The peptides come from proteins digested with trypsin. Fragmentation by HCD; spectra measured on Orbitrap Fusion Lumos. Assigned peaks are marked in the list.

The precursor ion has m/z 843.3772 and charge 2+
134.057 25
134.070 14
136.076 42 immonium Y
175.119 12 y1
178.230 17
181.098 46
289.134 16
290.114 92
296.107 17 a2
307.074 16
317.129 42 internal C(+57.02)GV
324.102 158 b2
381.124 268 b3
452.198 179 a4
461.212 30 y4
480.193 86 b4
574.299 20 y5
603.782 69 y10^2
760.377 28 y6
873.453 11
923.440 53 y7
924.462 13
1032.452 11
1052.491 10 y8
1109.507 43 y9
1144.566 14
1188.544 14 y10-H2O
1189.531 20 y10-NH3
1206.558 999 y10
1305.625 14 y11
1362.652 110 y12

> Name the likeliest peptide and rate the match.
YC(+57.02)GVPGEYWLGNDR
Conf.: near certain, 99%

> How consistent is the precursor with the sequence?
Calculated m/z 843.3725 implies an error of +5.6 ppm.

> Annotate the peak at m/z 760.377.
The signal at m/z 760.377 is annotated y6: the last 6 residues (WLGNDR), charge 1+.

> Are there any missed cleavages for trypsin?
No missed sites.

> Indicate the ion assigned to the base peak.
Peak at m/z 1206.558, assigned y10: the last 10 residues (PGEYWLGNDR), charge 1+.